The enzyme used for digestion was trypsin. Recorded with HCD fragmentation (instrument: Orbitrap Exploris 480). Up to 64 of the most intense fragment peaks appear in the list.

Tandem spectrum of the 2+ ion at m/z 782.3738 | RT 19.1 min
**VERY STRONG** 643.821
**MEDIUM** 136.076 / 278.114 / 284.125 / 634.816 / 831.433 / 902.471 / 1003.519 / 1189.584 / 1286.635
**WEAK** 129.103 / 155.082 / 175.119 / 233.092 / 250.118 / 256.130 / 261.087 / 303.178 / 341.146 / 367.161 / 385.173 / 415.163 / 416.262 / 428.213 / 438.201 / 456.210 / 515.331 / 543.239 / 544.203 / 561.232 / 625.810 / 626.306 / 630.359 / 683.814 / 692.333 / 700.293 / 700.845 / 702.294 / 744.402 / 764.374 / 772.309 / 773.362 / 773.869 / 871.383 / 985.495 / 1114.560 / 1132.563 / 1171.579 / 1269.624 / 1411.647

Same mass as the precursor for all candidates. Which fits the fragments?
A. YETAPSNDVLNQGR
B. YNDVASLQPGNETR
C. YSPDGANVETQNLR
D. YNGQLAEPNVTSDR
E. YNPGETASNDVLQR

Option E, YNPGETASNDVLQR. b and y ions matched: 2 for A, 5 for B, 2 for C, 5 for D and 16 for E.

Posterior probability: 99%
What each peak is:
| m/z | ion |
|---|---|
| 136.076 | Y immonium |
| 155.082 | internal PG |
| 175.119 | y1 |
| 250.118 | a2 |
| 261.087 | b2-NH3 |
| 278.114 | b2 |
| 284.125 | internal PGE |
| 303.178 | y2 |
| 385.173 | internal PGET |
| 415.163 | b4-NH3 |
| 416.262 | y3 |
| 456.210 | internal PGETA |
| 515.331 | y4 |
| 543.239 | internal PGETAS |
| 544.203 | b5-NH3 |
| 561.232 | b5 |
| 630.359 | y5 |
| 634.816 | y12-H2O++ |
| 643.821 | y12++ |
| 692.333 | y13-NH3++ |
| 700.845 | y13++ |
| 744.402 | y6 |
| 773.869 | parent-NH3++ |
| 831.433 | y7 |
| 902.471 | y8 |
| 1003.519 | y9 |
| 1114.560 | y10-H2O |
| 1132.563 | y10 |
| 1171.579 | y11-H2O |
| 1189.584 | y11 |
| 1286.635 | y12 |